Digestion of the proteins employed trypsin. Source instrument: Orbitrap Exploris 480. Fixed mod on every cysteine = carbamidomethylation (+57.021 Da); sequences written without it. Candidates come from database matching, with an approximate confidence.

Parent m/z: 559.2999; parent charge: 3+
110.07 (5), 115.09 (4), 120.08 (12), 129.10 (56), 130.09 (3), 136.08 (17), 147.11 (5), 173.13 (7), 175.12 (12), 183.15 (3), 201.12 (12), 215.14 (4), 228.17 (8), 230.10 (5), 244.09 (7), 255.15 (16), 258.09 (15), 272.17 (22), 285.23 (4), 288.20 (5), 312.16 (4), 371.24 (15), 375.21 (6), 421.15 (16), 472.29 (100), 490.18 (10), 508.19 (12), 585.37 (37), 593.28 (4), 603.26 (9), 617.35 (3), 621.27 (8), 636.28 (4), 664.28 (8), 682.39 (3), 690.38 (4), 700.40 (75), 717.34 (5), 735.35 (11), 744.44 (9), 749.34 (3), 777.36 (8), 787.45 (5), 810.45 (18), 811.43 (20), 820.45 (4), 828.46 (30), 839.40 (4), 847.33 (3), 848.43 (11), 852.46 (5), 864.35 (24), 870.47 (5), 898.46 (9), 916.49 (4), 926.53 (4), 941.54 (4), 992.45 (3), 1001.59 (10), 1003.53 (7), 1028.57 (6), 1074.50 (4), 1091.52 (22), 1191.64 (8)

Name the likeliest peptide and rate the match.
VKPCYSIQDITVPR
How sure: firm, 98%

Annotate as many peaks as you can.
y4 = 472.29 | y6 = 700.40 | y5 = 585.37 | y7 = 828.46 | b9 = 1091.52 | y2 = 272.17 | y7-NH3 = 811.43 | y7-H2O = 810.45 | imm. Y = 136.08 | int PCY = 421.15 | y2-NH3 = 255.15 | int PC = 258.09 | y3 = 371.24 | int SI = 201.12 | y1 = 175.12 | int PCYS = 508.19 | b7 = 848.43 | b6 = 735.35 | int PCYSI = 621.27 | b2 = 228.17 | y10 = 1191.64 | int SI-CO = 173.13 | int QD = 244.09 | y9 = 1028.57 | b6-H2O = 717.34 | int PC-CO = 230.10 | int IT = 215.14 | y8 = 941.54 | b9-NH3 = 1074.50 | y6-H2O = 682.39

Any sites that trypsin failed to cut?
Count: 0.